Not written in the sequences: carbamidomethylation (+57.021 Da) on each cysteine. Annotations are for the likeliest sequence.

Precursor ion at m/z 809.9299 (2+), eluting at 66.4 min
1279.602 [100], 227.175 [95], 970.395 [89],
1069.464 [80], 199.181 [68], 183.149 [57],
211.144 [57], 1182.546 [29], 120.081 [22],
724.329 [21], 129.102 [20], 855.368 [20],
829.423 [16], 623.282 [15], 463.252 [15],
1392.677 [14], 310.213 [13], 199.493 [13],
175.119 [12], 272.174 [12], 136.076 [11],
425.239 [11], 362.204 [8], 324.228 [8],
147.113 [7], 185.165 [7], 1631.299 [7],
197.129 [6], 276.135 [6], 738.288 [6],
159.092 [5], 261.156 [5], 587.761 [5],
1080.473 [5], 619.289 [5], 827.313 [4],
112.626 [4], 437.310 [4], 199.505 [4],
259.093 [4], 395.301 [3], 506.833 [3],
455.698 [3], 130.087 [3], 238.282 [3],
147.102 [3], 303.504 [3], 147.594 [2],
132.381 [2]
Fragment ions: 129.102 (y1-H2O), 130.087 (y1-NH3), 147.113 (y1), 183.149 (int LP-CO), 199.181 (a2), 211.144 (int LP), 227.175 (b2), 261.156 (y3), 310.213 (int PLV), 324.228 (int LLP), 362.204 (y4), 425.239 (int PLVD), 437.310 (b4), 463.252 (y5), 623.282 (y6), 724.329 (y7), 855.368 (y8), 970.395 (y9), 1069.464 (y10), 1182.546 (y11), 1279.602 (y12), 1392.677 (y13)
Proposed peptide: ILLPLVDMTCTTGGK (0.99)
PTMs: only the fixed ones
Chemical formula: C70H123N17O22S2
Monoisotopic mass: 1617.8470 Da
Mass error: -1.1 ppm
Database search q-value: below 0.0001
Protein match: Titin (A0A5K4F423)
Residues: 7941-7955
Observed mass: 1617.845 Da

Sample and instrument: The biological source of the sample is Schistosoma mansoni. Recorded for this sample: material: esophageal fragment; time: adult, 45 days after mouse infection. Protease: trypsin.